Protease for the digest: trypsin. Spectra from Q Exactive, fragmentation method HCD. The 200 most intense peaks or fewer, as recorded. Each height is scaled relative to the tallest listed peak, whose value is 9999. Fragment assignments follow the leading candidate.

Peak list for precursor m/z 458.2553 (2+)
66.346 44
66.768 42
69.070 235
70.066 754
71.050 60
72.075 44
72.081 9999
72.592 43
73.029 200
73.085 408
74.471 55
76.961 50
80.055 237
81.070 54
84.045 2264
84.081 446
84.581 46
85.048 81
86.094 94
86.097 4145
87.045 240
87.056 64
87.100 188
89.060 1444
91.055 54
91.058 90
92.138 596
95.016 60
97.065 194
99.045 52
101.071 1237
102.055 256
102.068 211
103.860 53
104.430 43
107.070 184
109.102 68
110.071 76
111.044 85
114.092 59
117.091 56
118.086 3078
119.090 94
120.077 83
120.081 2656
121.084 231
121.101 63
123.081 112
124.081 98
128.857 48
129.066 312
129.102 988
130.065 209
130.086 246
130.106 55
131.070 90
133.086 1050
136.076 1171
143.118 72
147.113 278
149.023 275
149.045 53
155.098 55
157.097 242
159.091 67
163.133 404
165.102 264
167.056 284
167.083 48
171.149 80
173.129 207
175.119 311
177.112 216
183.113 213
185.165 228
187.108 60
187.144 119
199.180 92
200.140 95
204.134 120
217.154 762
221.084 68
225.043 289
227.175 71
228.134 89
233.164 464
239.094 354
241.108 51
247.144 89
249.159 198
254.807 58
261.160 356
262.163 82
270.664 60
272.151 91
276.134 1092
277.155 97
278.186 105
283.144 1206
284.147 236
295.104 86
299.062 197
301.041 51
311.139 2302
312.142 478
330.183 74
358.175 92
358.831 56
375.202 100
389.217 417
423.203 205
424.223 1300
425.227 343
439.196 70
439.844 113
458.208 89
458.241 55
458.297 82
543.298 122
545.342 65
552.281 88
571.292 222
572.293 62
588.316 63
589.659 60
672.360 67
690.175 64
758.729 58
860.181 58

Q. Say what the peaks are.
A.
118.09 y1 +V
217.15 y2 +V
311.14 b2 +FY
424.22 b3 +I
571.29 b4 +F
283.14 a2
543.30 a4
200.14 int(QV-28)
228.13 int(QV)
233.16 int(IF-28)
249.16 int(YI-28)
261.16 int(IF)
276.13 int(FQ)
277.16 int(YI)
375.20 int(FQV)
389.22 int(IFQ)
552.28 int(YIFQ)
72.08 imm. V
84.05 imm. Q-17
86.10 imm. L/I
101.07 imm. Q
120.08 imm. F
136.08 imm. Y
73.09 imm. V isotope
85.05 imm. Q-17 isotope
87.10 imm. L/I isotope
119.09 y1 isotope
121.08 imm. F isotope
262.16 int(IF) isotope
284.15 a2 isotope
312.14 b2 isotope
425.23 b3 isotope
572.29 b4 isotope

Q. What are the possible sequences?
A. FYIFQVV [90%]

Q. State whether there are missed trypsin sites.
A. No.

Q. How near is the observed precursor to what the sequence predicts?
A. The calculated m/z is 458.2524, so the error is +6.4 ppm.

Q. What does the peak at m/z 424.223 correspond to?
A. Assignment for m/z 424.223: b3, i.e. the first 3 residues (FYI), charge 1+.